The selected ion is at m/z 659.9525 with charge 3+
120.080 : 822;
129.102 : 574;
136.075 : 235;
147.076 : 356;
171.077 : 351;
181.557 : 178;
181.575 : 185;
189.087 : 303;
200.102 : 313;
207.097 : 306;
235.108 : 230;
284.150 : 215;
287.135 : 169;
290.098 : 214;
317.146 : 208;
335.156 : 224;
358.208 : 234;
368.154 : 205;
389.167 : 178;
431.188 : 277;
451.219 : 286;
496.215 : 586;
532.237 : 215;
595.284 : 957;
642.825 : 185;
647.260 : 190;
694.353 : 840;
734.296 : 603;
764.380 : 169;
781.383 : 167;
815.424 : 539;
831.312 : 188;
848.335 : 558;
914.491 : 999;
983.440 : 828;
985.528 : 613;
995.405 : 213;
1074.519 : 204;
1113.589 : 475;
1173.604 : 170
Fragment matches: y2 = 207.097 | y4 = 431.188 | y5 = 532.237 | y6 = 647.260 | y7 = 734.296 | y8 = 848.335 | y9 = 995.405 | b3 = 368.154 | b4 = 496.215 | b5 = 595.284 | b6 = 694.353 | b7 = 781.383 | b9 = 983.440 | y2-H2O = 189.087 | y8-NH3 = 831.312 | int(SSD) = 290.098 | int(VSSD) = 389.167 | immonium F = 120.080
Rank 1: TEHQVVSSDFNSDTHSST
Confidence: high
Modified residues: none
Molecular formula: C80H120N24O35
Theoretical neutral mass: 1976.8348 Da
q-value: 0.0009
Precursor neutral mass: 1976.836 Da
Specificity: one end was not made by the enzyme

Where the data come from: Derived from Homo sapiens. The digesting enzyme was chymotrypsin. The instrument in this experiment was Orbitrap Eclipse; ions were fragmented by HCD.